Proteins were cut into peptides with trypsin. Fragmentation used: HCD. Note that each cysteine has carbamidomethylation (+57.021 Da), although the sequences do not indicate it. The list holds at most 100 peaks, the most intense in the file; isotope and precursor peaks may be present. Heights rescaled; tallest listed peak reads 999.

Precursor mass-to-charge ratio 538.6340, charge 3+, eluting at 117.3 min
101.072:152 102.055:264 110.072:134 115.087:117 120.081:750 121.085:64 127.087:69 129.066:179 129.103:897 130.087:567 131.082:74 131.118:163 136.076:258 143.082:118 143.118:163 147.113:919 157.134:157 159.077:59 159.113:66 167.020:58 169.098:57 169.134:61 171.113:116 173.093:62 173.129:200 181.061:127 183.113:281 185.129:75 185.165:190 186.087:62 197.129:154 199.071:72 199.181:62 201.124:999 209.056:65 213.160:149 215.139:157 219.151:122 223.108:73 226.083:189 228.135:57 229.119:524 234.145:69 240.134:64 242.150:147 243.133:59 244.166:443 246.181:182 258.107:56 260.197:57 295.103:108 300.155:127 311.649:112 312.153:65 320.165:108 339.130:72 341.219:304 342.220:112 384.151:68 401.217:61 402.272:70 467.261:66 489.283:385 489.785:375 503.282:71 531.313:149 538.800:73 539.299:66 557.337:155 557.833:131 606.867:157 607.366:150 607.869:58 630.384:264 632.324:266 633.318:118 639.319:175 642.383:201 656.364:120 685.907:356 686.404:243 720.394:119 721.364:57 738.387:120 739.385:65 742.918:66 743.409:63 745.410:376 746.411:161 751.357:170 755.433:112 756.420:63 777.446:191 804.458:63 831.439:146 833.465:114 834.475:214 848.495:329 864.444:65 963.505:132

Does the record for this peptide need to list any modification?
None.

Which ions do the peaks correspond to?
147.113	y1
246.181	y2
503.282	y4
632.324	y5
745.410	y6
557.337	y9^2
606.867	y10^2
642.383	y11^2
685.907	y12^2
742.918	y13^2
129.103	y1-18
130.087	y1-17
226.083	b2-18
384.151	b4-18
639.319	b6-18
320.165	b6-18^2
738.387	b7-18
102.055	a1
101.072	immonium Q
607.366	y10^2 isotope
607.869	y10^2 2nd isotope
686.404	y12^2 isotope
739.385	b7-18 isotope
746.411	y6 isotope

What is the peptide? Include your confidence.
ENSAVRVLLEEQVK - 0.99

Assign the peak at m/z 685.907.
What appears at m/z 685.907 is y12^2, namely the last 12 residues (SAVRVLLEEQVK), charge 2+.

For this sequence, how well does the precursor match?
Error +1.1 ppm vs. calculated m/z 538.6334.

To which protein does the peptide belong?
tRNA N(3)-cytidine methyltransferase METTL8, mitochondrial (METTL8, Q9H825), residues 67 to 80.

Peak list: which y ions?
y1, y2, y4, y5, y6, y9, y10, y11, y12 and y13.